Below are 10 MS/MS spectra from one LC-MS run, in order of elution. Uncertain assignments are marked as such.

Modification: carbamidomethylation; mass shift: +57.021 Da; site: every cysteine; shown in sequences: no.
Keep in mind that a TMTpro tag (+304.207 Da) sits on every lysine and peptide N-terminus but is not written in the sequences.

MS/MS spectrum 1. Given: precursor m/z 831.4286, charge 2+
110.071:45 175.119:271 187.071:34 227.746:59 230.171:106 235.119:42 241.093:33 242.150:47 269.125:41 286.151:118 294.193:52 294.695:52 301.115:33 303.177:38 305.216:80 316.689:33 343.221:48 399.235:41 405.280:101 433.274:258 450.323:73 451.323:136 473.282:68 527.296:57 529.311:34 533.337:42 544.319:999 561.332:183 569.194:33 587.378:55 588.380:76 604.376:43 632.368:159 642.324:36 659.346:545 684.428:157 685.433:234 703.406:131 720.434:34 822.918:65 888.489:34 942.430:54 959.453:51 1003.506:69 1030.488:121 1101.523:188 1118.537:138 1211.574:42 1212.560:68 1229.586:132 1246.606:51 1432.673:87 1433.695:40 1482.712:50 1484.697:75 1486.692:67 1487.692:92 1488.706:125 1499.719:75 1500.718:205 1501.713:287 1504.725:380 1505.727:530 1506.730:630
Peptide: QQAAQGDDAGLQR, probability 0.99
Annotation:
110.071 45 unknown
175.119 271 y1
187.071 34 internal DA
227.746 59 unknown
230.171 106 unknown
235.119 42 unknown
241.093 33 unknown
242.150 47 internal LQ
269.125 41 unknown
286.151 118 y2-NH3
294.193 52 unknown
294.695 52 unknown
301.115 33 internal QGD
303.177 38 y2
305.216 80 tag ion
316.689 33 unknown
343.221 48 unknown
399.235 41 y3-NH3
405.280 101 a1
433.274 258 b1
450.323 73 unknown
451.323 136 unknown
473.282 68 y4
527.296 57 y5-NH3
529.311 34 unknown
533.337 42 a2
544.319 999 y5
561.332 183 b2
569.194 33 unknown
587.378 55 unknown
588.380 76 unknown
604.376 43 a3
632.368 159 b3
642.324 36 y6-NH3
659.346 545 y6
684.428 157 unknown
685.433 234 unknown
703.406 131 b4
720.434 34 unknown
822.918 65 prec-NH3++
888.489 34 b6
942.430 54 y9-NH3
959.453 51 y9
1003.506 69 b7
1030.488 121 y10
1101.523 188 y11
1118.537 138 b8
1211.574 42 y12-H2O
1212.560 68 y12-NH3
1229.586 132 y12
1246.606 51 b10
1432.673 87 unknown
1433.695 40 unknown
1482.712 50 unknown
1484.697 75 unknown
1486.692 67 unknown
1487.692 92 unknown
1488.706 125 unknown
1499.719 75 unknown
1500.718 205 unknown
1501.713 287 unknown
1504.725 380 unknown
1505.727 530 unknown
1506.730 630 unknown

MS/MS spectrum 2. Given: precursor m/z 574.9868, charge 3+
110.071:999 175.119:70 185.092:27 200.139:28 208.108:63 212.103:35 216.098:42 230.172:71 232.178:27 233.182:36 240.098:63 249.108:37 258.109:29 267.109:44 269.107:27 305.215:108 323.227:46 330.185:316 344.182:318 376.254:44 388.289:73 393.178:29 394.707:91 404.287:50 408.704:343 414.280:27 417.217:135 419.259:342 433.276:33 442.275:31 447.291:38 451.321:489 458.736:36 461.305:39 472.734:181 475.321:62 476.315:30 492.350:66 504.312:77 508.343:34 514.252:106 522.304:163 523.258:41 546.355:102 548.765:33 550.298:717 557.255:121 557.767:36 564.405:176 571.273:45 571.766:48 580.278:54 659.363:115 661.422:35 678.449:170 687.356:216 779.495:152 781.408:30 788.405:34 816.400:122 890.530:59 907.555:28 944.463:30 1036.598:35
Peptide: NMHEQTNIK, probability 0.99
Annotation:
110.071 999 imm(H)
175.119 70 unknown
185.092 27 unknown
200.139 28 unknown
208.108 63 unknown
212.103 35 unknown
216.098 42 internal TN
230.172 71 unknown
232.178 27 unknown
233.182 36 unknown
240.098 63 internal EQ-H2O
249.108 37 unknown
258.109 29 internal EQ
267.109 44 internal HE
269.107 27 internal MH
305.215 108 tag ion
323.227 46 unknown
330.185 316 unknown
344.182 318 b3++
376.254 44 unknown
388.289 73 unknown
393.178 29 unknown
394.707 91 unknown
404.287 50 unknown
408.704 343 b4++
414.280 27 unknown
417.217 135 unknown
419.259 342 b1
433.276 33 unknown
442.275 31 unknown
447.291 38 unknown
451.321 489 y1
458.736 36 unknown
461.305 39 unknown
472.734 181 b5++
475.321 62 unknown
476.315 30 unknown
492.350 66 unknown
504.312 77 unknown
508.343 34 unknown
514.252 106 b6-H2O++
522.304 163 a2
523.258 41 b6++
546.355 102 unknown
548.765 33 unknown
550.298 717 b2
557.255 121 unknown
557.767 36 unknown
564.405 176 y2
571.273 45 b7-H2O++
571.766 48 b7-NH3++
580.278 54 b7++
659.363 115 a3
661.422 35 y3-NH3
678.449 170 y3
687.356 216 b3
779.495 152 y4
781.408 30 unknown
788.405 34 a4
816.400 122 b4
890.530 59 y5-NH3
907.555 28 y5
944.463 30 b5
1036.598 35 y6

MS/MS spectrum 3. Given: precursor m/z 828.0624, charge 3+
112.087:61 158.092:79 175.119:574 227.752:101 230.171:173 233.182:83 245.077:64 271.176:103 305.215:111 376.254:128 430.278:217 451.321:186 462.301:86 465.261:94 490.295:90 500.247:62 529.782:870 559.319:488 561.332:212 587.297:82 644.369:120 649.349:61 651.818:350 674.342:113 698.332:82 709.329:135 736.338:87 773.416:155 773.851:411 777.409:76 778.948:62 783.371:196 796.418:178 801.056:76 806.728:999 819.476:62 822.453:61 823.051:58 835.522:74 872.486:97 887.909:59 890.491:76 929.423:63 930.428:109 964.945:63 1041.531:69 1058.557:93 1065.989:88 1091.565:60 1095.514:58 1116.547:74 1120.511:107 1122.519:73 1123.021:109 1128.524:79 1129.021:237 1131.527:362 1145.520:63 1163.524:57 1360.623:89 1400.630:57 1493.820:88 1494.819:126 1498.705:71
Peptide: ANAM[+15.9949]LDEDEDERVDEAALR, probability 0.99
Annotation:
112.087 61 imm(R-NH3)
158.092 79 y1-NH3
175.119 574 y1
227.752 101 unknown
230.171 173 unknown
233.182 83 unknown
245.077 64 internal DE
271.176 103 y2-NH3
305.215 111 tag ion
376.254 128 b1
430.278 217 y4
451.321 186 unknown
462.301 86 a2
465.261 94 y8++
490.295 90 b2
500.247 62 internal DERV
529.782 870 y9++
559.319 488 y5
561.332 212 b3
587.297 82 y10++
644.369 120 b4-CH4SO
649.349 61 unknown
651.818 350 y11++
674.342 113 y6
698.332 82 unknown
709.329 135 y12++
736.338 87 unknown
773.416 155 y7
773.851 411 y13++
777.409 76 unknown
778.948 62 unknown
783.371 196 unknown
796.418 178 unknown
801.056 76 unknown
806.728 999 prec-CH4SO+++
819.476 62 unknown
822.453 61 unknown
823.051 58 unknown
835.522 74 unknown
872.486 97 unknown
887.909 59 y15++
890.491 76 unknown
929.423 63 unknown
930.428 109 unknown
964.945 63 unknown
1041.531 69 y9-NH3
1058.557 93 y9
1065.989 88 unknown
1091.565 60 unknown
1095.514 58 unknown
1116.547 74 b8-CH4SO
1120.511 107 unknown
1122.519 73 unknown
1123.021 109 unknown
1128.524 79 unknown
1129.021 237 unknown
1131.527 362 unknown
1145.520 63 b18-H2O++
1163.524 57 b8-NH3
1360.623 89 b10-CH4SO
1400.630 57 y12-NH3
1493.820 88 unknown
1494.819 126 unknown
1498.705 71 unknown

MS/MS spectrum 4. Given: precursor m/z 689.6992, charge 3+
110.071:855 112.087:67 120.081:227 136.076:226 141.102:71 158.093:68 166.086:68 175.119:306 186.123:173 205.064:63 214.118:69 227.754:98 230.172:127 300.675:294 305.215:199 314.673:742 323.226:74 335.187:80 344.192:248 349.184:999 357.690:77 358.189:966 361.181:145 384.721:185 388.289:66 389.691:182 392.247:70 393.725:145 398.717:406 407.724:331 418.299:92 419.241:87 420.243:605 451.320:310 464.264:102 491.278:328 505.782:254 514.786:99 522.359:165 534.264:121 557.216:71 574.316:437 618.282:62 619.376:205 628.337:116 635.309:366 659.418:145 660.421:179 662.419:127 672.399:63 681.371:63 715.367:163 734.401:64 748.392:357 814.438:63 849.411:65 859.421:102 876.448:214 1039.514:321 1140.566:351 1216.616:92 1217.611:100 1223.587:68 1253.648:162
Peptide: DAHSVITYQITSGNTR, probability 0.99
Annotation:
110.071 855 imm(H)
112.087 67 imm(R-NH3)
120.081 227 unknown
136.076 226 imm(Y)
141.102 71 unknown
158.093 68 y1-NH3
166.086 68 unknown
175.119 306 y1
186.123 173 unknown
205.064 63 unknown
214.118 69 unknown
227.754 98 unknown
230.172 127 unknown
300.675 294 unknown
305.215 199 tag ion
314.673 742 b3++
323.226 74 unknown
335.187 80 unknown
344.192 248 unknown
349.184 999 b4-H2O++
357.690 77 unknown
358.189 966 b4++
361.181 145 unknown
384.721 185 unknown
388.289 66 unknown
389.691 182 unknown
392.247 70 a1
393.725 145 unknown
398.717 406 b5-H2O++
407.724 331 b5++
418.299 92 unknown
419.241 87 unknown
420.243 605 b1
451.320 310 unknown
464.264 102 b6++
491.278 328 b2
505.782 254 b7-H2O++
514.786 99 b7++
522.359 165 unknown
534.264 121 y5
557.216 71 unknown
574.316 437 unknown
618.282 62 y6-NH3
619.376 205 unknown
628.337 116 b3
635.309 366 y6
659.418 145 unknown
660.421 179 unknown
662.419 127 unknown
672.399 63 unknown
681.371 63 unknown
715.367 163 b4
734.401 64 unknown
748.392 357 y7
814.438 63 b5
849.411 65 unknown
859.421 102 y8-NH3
876.448 214 y8
1039.514 321 y9
1140.566 351 y10
1216.616 92 unknown
1217.611 100 unknown
1223.587 68 unknown
1253.648 162 y11

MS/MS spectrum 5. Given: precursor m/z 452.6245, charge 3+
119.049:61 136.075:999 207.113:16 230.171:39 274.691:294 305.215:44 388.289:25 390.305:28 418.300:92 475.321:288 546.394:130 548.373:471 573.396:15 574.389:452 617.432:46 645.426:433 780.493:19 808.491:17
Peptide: LGVAYPK, probability 0.99
Annotation:
119.049 61 unknown
136.075 999 imm(Y)
207.113 16 unknown
230.171 39 unknown
274.691 294 y2++
305.215 44 tag ion
388.289 25 unknown
390.305 28 a1
418.300 92 b1
475.321 288 b2
546.394 130 a3
548.373 471 y2
573.396 15 unknown
574.389 452 b3
617.432 46 a4
645.426 433 b4
780.493 19 a5
808.491 17 b5

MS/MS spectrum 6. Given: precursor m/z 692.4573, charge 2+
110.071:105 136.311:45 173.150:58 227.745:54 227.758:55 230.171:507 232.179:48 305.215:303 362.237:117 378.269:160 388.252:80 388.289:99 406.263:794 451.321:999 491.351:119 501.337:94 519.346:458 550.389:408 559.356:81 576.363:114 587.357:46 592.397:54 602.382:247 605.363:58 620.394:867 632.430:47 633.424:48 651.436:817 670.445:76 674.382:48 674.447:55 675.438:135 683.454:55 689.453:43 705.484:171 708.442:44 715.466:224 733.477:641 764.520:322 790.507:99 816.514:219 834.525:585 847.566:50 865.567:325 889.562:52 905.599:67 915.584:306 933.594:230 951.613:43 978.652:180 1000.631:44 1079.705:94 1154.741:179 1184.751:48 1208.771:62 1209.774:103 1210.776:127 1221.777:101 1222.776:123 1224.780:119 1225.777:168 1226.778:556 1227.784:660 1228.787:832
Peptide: TITITVK, probability 0.99
Annotation:
110.071 105 unknown
136.311 45 unknown
173.150 58 unknown
227.745 54 unknown
227.758 55 unknown
230.171 507 unknown
232.179 48 unknown
305.215 303 tag ion
362.237 117 unknown
378.269 160 a1
388.252 80 unknown
388.289 99 unknown
406.263 794 b1
451.321 999 y1
491.351 119 a2
501.337 94 b2-H2O
519.346 458 b2
550.389 408 y2
559.356 81 unknown
576.363 114 unknown
587.357 46 unknown
592.397 54 a3
602.382 247 b3-H2O
605.363 58 unknown
620.394 867 b3
632.430 47 unknown
633.424 48 y3-H2O
651.436 817 y3
670.445 76 unknown
674.382 48 unknown
674.447 55 unknown
675.438 135 unknown
683.454 55 prec-H2O++
689.453 43 unknown
705.484 171 a4
708.442 44 unknown
715.466 224 b4-H2O
733.477 641 b4
764.520 322 y4
790.507 99 unknown
816.514 219 b5-H2O
834.525 585 b5
847.566 50 unknown
865.567 325 y5
889.562 52 unknown
905.599 67 a6
915.584 306 b6-H2O
933.594 230 b6
951.613 43 unknown
978.652 180 y6
1000.631 44 unknown
1079.705 94 unknown
1154.741 179 unknown
1184.751 48 unknown
1208.771 62 unknown
1209.774 103 unknown
1210.776 127 unknown
1221.777 101 unknown
1222.776 123 unknown
1224.780 119 unknown
1225.777 168 unknown
1226.778 556 unknown
1227.784 660 unknown
1228.787 832 unknown

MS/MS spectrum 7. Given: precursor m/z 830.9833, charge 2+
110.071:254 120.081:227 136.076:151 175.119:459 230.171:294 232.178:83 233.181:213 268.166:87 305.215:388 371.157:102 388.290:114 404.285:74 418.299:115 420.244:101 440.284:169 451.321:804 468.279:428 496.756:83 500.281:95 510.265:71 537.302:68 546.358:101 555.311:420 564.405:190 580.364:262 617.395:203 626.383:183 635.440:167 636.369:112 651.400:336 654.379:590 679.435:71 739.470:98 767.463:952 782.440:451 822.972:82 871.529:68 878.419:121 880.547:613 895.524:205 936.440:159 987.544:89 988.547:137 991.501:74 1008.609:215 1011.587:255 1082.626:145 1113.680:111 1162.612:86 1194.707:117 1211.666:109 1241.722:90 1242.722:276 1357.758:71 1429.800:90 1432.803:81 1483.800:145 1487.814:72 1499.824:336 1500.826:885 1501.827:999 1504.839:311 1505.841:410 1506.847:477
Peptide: DENSQLVAIVLR, probability 0.70
Annotation:
110.071 254 unknown
120.081 227 unknown
136.076 151 unknown
175.119 459 y1
230.171 294 unknown
232.178 83 unknown
233.181 213 unknown
268.166 87 unknown
305.215 388 tag ion
371.157 102 unknown
388.290 114 unknown
404.285 74 unknown
418.299 115 unknown
420.244 101 b1
440.284 169 unknown
451.321 804 unknown
468.279 428 unknown
496.756 83 unknown
500.281 95 unknown
510.265 71 unknown
537.302 68 unknown
546.358 101 unknown
555.311 420 unknown
564.405 190 unknown
580.364 262 unknown
617.395 203 unknown
626.383 183 unknown
635.440 167 unknown
636.369 112 unknown
651.400 336 unknown
654.379 590 unknown
679.435 71 unknown
739.470 98 unknown
767.463 952 unknown
782.440 451 unknown
822.972 82 unknown
871.529 68 unknown
878.419 121 b5
880.547 613 unknown
895.524 205 unknown
936.440 159 unknown
987.544 89 unknown
988.547 137 unknown
991.501 74 b6
1008.609 215 unknown
1011.587 255 unknown
1082.626 145 unknown
1113.680 111 unknown
1162.612 86 unknown
1194.707 117 unknown
1211.666 109 unknown
1241.722 90 y11
1242.722 276 unknown
1357.758 71 unknown
1429.800 90 unknown
1432.803 81 unknown
1483.800 145 unknown
1487.814 72 unknown
1499.824 336 unknown
1500.826 885 unknown
1501.827 999 unknown
1504.839 311 unknown
1505.841 410 unknown
1506.847 477 unknown

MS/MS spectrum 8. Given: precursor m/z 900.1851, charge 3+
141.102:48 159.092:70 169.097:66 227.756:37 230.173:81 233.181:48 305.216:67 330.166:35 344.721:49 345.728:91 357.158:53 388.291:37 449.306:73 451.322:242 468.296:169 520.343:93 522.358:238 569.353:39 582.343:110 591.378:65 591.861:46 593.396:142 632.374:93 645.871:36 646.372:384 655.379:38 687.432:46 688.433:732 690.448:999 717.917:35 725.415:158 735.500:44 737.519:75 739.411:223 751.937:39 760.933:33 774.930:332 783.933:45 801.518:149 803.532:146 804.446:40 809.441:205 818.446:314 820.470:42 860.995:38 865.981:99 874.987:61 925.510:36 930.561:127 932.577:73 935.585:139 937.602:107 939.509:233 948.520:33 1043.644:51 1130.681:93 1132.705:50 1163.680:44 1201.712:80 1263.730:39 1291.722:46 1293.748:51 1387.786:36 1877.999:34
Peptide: KAEPM[+15.9949]QWASLELPAAK, probability 0.99
Annotation:
141.102 48 internal PA-CO
159.092 70 imm(W)
169.097 66 internal PA
227.756 37 unknown
230.173 81 unknown
233.181 48 unknown
305.216 67 tag ion
330.166 35 internal SLE
344.721 49 unknown
345.728 91 y4++
357.158 53 unknown
388.291 37 unknown
449.306 73 unknown
451.322 242 y1
468.296 169 unknown
520.343 93 unknown
522.358 238 y2
569.353 39 unknown
582.343 110 b5-H2O++
591.378 65 unknown
591.861 46 unknown
593.396 142 y3
632.374 93 unknown
645.871 36 unknown
646.372 384 b6-H2O++
655.379 38 b6++
687.432 46 unknown
688.433 732 unknown
690.448 999 y4
717.917 35 unknown
725.415 158 unknown
735.500 44 unknown
737.519 75 b1
739.411 223 b7-H2O++
751.937 39 unknown
760.933 33 unknown
774.930 332 b8-H2O++
783.933 45 b8++
801.518 149 unknown
803.532 146 y5
804.446 40 unknown
809.441 205 unknown
818.446 314 b9-H2O++
820.470 42 unknown
860.995 38 unknown
865.981 99 unknown
874.987 61 b10-H2O++
925.510 36 unknown
930.561 127 unknown
932.577 73 y6
935.585 139 unknown
937.602 107 b3
939.509 233 b11-H2O++
948.520 33 b11++
1043.644 51 unknown
1130.681 93 unknown
1132.705 50 y8
1163.680 44 b5-H2O
1201.712 80 unknown
1263.730 39 unknown
1291.722 46 unknown
1293.748 51 unknown
1387.786 36 unknown
1877.999 34 b11-H2O

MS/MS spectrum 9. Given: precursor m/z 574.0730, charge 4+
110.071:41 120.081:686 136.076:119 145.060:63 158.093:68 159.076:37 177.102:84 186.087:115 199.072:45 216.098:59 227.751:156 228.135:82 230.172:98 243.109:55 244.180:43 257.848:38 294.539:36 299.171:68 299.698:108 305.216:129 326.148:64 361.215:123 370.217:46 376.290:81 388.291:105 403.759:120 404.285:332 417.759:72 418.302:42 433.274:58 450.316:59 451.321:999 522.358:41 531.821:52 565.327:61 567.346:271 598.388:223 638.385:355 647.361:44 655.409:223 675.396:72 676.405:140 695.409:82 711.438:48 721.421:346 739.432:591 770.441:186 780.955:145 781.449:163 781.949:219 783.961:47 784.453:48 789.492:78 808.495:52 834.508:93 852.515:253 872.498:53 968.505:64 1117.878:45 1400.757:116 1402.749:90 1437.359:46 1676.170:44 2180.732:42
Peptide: VYATILNAGTNTDGFK, probability 0.99
Annotation:
110.071 41 unknown
120.081 686 imm(F)
136.076 119 imm(Y)
145.060 63 unknown
158.093 68 internal NA-CO
159.076 37 internal GT
177.102 84 unknown
186.087 115 internal NA
199.072 45 unknown
216.098 59 internal TN
227.751 156 unknown
228.135 82 internal LN
230.172 98 unknown
243.109 55 internal NAG
244.180 43 unknown
257.848 38 unknown
294.539 36 unknown
299.171 68 internal LNA
299.698 108 y2++
305.216 129 tag ion
326.148 64 unknown
361.215 123 unknown
370.217 46 unknown
376.290 81 a1
388.291 105 unknown
403.759 120 unknown
404.285 332 b1
417.759 72 unknown
418.302 42 unknown
433.274 58 unknown
450.316 59 unknown
451.321 999 y1
522.358 41 unknown
531.821 52 unknown
565.327 61 unknown
567.346 271 b2
598.388 223 y2
638.385 355 b3
647.361 44 unknown
655.409 223 y3
675.396 72 unknown
676.405 140 unknown
695.409 82 unknown
711.438 48 a4
721.421 346 b4-H2O
739.432 591 b4
770.441 186 y4
780.955 145 unknown
781.449 163 unknown
781.949 219 unknown
783.961 47 unknown
784.453 48 unknown
789.492 78 unknown
808.495 52 unknown
834.508 93 b5-H2O
852.515 253 b5
872.498 53 unknown
968.505 64 y6-NH3
1117.878 45 unknown
1400.757 116 unknown
1402.749 90 unknown
1437.359 46 unknown
1676.170 44 unknown
2180.732 42 unknown

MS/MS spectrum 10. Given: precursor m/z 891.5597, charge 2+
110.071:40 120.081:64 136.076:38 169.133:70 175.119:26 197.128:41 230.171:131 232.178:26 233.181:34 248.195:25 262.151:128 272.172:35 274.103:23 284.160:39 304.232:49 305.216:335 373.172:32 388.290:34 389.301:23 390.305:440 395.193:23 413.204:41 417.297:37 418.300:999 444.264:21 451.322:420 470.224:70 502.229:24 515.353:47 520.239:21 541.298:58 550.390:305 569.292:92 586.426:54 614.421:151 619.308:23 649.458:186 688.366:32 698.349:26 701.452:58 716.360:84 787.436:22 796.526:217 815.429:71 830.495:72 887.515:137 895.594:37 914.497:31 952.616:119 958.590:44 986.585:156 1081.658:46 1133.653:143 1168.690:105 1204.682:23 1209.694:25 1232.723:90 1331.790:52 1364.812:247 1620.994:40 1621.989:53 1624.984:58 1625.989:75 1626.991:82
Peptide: LPVSEGVFVVK, probability 0.99
Annotation:
110.071 40 unknown
120.081 64 imm(F)
136.076 38 unknown
169.133 70 internal PV-CO
175.119 26 unknown
197.128 41 internal PV
230.171 131 unknown
232.178 26 unknown
233.181 34 unknown
248.195 25 unknown
262.151 128 unknown
272.172 35 unknown
274.103 23 internal SEG
284.160 39 internal PVS
304.232 49 unknown
305.216 335 tag ion
373.172 32 internal VSEG
388.290 34 unknown
389.301 23 unknown
390.305 440 a1
395.193 23 unknown
413.204 41 internal PVSE
417.297 37 unknown
418.300 999 b1
444.264 21 unknown
451.322 420 y1
470.224 70 internal PVSEG
502.229 24 unknown
515.353 47 b2
520.239 21 unknown
541.298 58 unknown
550.390 305 y2
569.292 92 internal PVSEGV
586.426 54 a3
614.421 151 b3
619.308 23 unknown
649.458 186 y3
688.366 32 unknown
698.349 26 unknown
701.452 58 b4
716.360 84 unknown
787.436 22 unknown
796.526 217 y4
815.429 71 unknown
830.495 72 b5
887.515 137 b6
895.594 37 y5
914.497 31 unknown
952.616 119 y6
958.590 44 a7
986.585 156 b7
1081.658 46 y7
1133.653 143 b8
1168.690 105 y8
1204.682 23 unknown
1209.694 25 unknown
1232.723 90 b9
1331.790 52 b10
1364.812 247 y10
1620.994 40 unknown
1621.989 53 unknown
1624.984 58 unknown
1625.989 75 unknown
1626.991 82 unknown

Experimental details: Source species: Homo sapiens. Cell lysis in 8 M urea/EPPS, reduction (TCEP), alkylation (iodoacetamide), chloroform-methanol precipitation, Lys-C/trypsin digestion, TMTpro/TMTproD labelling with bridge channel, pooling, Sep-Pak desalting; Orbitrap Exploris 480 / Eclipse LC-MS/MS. Enzymatic digestion was performed using trypsin. Fragment ions were generated by HCD.